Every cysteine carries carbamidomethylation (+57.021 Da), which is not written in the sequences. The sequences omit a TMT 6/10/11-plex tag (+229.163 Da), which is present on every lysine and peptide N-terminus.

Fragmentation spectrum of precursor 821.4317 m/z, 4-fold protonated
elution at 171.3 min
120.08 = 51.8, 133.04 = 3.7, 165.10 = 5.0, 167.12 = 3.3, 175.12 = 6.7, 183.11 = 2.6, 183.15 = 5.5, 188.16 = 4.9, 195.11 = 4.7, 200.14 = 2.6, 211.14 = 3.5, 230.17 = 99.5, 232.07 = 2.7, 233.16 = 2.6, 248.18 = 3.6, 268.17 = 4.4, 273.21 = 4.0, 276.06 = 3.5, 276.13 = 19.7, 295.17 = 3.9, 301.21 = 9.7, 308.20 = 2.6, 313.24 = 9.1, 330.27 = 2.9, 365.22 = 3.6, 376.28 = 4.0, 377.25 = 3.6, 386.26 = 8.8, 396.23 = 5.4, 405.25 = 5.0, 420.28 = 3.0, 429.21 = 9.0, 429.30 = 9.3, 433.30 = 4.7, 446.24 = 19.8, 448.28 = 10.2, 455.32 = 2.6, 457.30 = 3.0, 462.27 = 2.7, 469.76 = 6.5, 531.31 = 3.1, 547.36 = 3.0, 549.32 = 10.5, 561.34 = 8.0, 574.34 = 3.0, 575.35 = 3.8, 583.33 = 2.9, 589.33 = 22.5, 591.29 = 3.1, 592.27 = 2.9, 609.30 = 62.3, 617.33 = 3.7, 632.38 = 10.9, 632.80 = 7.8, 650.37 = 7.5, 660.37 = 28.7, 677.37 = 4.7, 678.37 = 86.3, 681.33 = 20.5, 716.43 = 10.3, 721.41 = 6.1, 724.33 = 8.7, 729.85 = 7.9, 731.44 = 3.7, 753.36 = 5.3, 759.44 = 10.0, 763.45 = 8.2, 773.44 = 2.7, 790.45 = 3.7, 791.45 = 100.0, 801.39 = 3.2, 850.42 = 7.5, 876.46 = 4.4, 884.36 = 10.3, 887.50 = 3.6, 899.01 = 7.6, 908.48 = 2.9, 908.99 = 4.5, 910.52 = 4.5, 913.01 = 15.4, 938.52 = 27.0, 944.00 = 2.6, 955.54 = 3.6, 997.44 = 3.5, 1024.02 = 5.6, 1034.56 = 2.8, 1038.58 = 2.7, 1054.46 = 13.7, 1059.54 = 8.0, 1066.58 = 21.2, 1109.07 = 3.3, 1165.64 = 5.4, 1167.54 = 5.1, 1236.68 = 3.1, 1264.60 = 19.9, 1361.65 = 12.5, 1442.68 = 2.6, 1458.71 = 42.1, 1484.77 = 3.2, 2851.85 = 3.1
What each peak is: b5 791.45; intact tag 230.17; b4 678.37; y5 609.30; immonium F 120.08; y13 1458.71; int(ACAK) 660.37; b6 938.52; int(CAK) 589.33; b7 1066.58; y12++ 681.33; y11 1264.60; y4 446.24; int(FQ) 276.13; b12++ 913.01; y9 1054.46; y12 1361.65; b3 549.32; y7 884.36; b2 448.28; b1 301.21; int(AK) 429.30; y4-NH3 429.21; y6 724.33; a5 763.45; y17++ 1059.54; y13++ 729.85; y11++ 632.80; a4 650.37; y1 175.12; y16++ 1024.02; int(PL-CO) 183.15; b8 1165.64; y10 1167.54; int(PPPL) 405.25; int(PP) 195.11; y14++ isotope 908.99; a6 910.52; int(PLG) 268.17; a1 273.21; int(PPPLGL) 575.35; immonium C(cam) 133.04; int(PPLG) 365.22; int(PL) 211.14; y8 997.44; int(CD) 276.06; y18++ 1109.07; int(PP-CO) 167.12; b9 1236.68; y5-H2O 591.29; b3-H2O 531.31; a2 420.28; y14++ 908.48; y5-NH3 592.27; b5-H2O 773.44; int(AC) 232.07; int(PPPLG) 462.27; a7 1038.58; int(KP) 455.32; y15++ 944.00; int(PPL) 308.20
Top candidate: AFTELFQVACAKPPPLGLCDYPSSR [near certain]
Formula: C143[13C]8H234N34[15N]2O41S2 | Mass error: -0.2 ppm | Intensity explained: 82% | Bond coverage: 22 of 24 | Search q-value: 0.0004 | Species: Homo sapiens | Precursor neutral mass: 3281.698 Da | Stretches of unproven order: P22-S24
Probably co-isolated: SVSAFAPICNPVLCPWGK, 3+, precursor 821.11. Ions: y1 376.28; y2 433.30; b4 574.34; y4 716.43; b5 721.41; y5 876.46

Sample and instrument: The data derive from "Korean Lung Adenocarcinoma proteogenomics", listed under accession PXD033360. The material is from Homo sapiens. Sample conditions: material: lung tissue; clinical group: never-smoker lung adenocarcinoma without EGFR or ALK alteration; extract: tryptic peptides, high-pH reversed-phase fraction, global proteome; fraction: 2. Cleavage enzyme: trypsin. Spectra were recorded on Q Exactive using HCD fragmentation.